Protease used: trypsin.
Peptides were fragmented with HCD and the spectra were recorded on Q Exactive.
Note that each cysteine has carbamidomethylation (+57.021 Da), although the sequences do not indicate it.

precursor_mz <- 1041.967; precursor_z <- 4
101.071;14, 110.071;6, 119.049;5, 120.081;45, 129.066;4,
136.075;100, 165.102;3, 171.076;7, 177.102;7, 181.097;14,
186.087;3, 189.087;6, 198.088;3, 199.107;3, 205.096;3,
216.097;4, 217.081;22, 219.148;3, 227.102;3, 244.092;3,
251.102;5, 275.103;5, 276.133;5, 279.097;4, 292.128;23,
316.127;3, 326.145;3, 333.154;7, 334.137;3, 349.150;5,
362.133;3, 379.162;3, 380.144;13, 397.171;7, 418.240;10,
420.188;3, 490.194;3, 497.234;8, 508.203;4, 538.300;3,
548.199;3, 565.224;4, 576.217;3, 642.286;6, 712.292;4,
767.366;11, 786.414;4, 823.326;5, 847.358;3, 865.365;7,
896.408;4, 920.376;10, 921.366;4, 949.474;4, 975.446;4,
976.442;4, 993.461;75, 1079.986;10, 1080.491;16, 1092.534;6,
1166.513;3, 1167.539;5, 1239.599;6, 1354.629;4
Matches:
1. TDYQGFQSMYTFVTSHLPPGFNEYDFVPESFDRDK, 90%
Mods: none
Monoisotopic mass: 4163.8524 Da
Bond coverage: 13 of 34
Precursor neutral mass: 4163.839 Da
Identified fragments: {"imm(Y)": 136.075, "y8": 993.461, "imm(F)": 120.081, "int. YQ": 292.128, "b2": 217.081, "y18(2+) isotope": 1080.491, "imm(Q)": 101.071, "b3": 380.144, "y6": 767.366, "y18(2+)": 1079.986, "y3": 418.240, "y8(2+)": 497.234, "int. QGF": 333.154, "int. GF-28": 177.102, "y10": 1239.599, "imm(H)": 110.071, "a2": 189.087, "int. PPGFNE": 642.286, "y9": 1092.534, "int. DY-28": 251.102, "int. FQ": 276.133, "int. YQG": 349.150, "b7-17": 823.326, "b4": 508.203, "int. QS": 216.097, "int. DY": 279.097, "b6": 712.292, "y8-17": 976.442, "y11": 1354.629, "b5": 565.224, "y8-18": 975.446, "y7": 896.408, "int. GF": 205.096, "int. PE": 227.102, "int. PE-28": 199.107, "int. TSH": 326.145, "int. NE": 244.092, "int. GFQS": 420.188, "b5-17": 548.199, "b3-18": 362.133, "int. QG": 186.087, "int. QS-18": 198.088, "b4-18": 490.194}